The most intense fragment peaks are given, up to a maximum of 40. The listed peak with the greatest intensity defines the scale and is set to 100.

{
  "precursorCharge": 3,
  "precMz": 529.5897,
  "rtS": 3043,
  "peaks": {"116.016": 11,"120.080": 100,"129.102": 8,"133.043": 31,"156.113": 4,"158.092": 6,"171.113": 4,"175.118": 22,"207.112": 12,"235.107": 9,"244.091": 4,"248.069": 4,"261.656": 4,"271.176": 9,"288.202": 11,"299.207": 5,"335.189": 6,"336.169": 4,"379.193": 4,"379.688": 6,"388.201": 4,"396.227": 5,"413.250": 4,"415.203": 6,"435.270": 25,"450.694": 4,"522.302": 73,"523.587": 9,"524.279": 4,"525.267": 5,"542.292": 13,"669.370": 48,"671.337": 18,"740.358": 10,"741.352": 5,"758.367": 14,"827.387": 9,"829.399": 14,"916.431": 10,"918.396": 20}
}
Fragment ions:
* 175.118 = y1+ +R
* 288.202 = y2+ +L
* 435.270 = y3+ +F
* 522.302 = y4+ +S
* 261.656 = y4++
* 669.370 = y5+ +F
* 335.189 = y5++
* 829.399 = y6+ +C[Carbamidomethyl]
* 415.203 = y6++
* 916.431 = y7+ +S
* 299.207 = b3+ +KGI
* 413.250 = b4+ +N
* 542.292 = b5+ +E
* 671.337 = b6+ +E
* 336.169 = b6++
* 758.367 = b7+ +S
* 379.688 = b7++
* 918.396 = b8+ +C[Carbamidomethyl]
* 158.092 = y1-NH3+
* 271.176 = y2-NH3+
* 396.227 = b4-NH3+
* 524.279 = b5-H2O+
* 525.267 = b5-NH3+
* 740.358 = b7-H2O+
* 450.694 = b8-H2O++
* 523.587 = parent-H2O+++
* 171.113 = internal GI
* 207.112 = internal FS-CO
* 235.107 = internal FS
* 244.091 = internal NE
* 248.069 = internal SC[Carbamidomethyl]
* 120.080 = imm(F)
* 133.043 = imm(C(cam))
Ranking: {"KGINEESC[Carbamidomethyl]FSFLR": "99%"}
Molecular formula: C69H107N19O22S | Theoretical neutral mass: 1585.7559 Da | Precursor error: -5.4 ppm | Share of listed intensity explained: 92% | Bond coverage: 10 of 12 | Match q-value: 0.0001 | Observed mass: 1585.747 Da

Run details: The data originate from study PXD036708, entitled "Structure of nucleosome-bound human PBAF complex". This one is from Homo sapiens. Experimental condition: strain: Expi293F; material: purified recombinant PBAF complex bound to acetylated nucleosome; treatment: DSS cross-linking with ADP-BeF3. Protease for the digest: trypsin. Data were collected with HCD fragmentation on Q Exactive.